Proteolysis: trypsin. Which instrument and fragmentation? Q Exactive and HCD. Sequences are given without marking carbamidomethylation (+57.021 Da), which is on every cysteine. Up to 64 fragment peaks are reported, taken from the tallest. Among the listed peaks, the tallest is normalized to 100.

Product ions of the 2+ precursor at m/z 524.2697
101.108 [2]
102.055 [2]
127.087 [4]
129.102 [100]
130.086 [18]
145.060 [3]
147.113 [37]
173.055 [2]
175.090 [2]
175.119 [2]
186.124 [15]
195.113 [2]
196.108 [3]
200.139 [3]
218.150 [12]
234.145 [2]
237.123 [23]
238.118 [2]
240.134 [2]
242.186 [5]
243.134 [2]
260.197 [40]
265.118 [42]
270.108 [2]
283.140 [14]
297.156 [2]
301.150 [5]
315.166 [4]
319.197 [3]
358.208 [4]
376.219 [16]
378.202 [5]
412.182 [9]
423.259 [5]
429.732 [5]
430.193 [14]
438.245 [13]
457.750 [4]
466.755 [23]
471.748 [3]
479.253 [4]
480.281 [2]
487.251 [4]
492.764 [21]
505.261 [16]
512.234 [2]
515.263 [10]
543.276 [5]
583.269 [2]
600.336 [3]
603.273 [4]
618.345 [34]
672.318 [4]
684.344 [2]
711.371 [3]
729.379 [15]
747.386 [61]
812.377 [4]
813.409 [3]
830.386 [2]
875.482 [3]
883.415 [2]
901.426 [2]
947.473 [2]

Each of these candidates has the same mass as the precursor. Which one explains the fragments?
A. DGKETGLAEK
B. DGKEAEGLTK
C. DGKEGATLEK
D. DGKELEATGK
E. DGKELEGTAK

E.

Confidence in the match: near certain
Annotated peaks: 129.102 y1-H2O | 747.386 y7 | 147.113 y1 | 618.345 y6 | 466.755 y9^2 | 130.086 y1-NH3 | 505.261 y5 | 376.219 y4 | 729.379 y7-H2O | 186.124 GK internal | 430.193 b4 | 283.140 b3-H2O | 438.245 y8^2 | 218.150 y2 | 515.263 p-H2O^2 | 412.182 b4-H2O | 429.732 y8-NH3^2 | 543.276 b5 | 301.150 b3 | 358.208 y4-H2O | 812.377 b8-H2O | 672.318 b6 | 487.251 y5-H2O | 457.750 y9-H2O^2 | 315.166 GKE internal | 319.197 y3 | 200.139 y2-H2O | 875.482 y8 | 145.060 a2 | 600.336 y6-H2O | 102.055 Imm-E | 101.108 Imm-K | 173.055 b2 | 830.386 b8 | 883.415 b9-H2O | 297.156 GKE-H2O internal | 901.426 b9 | 243.134 EL internal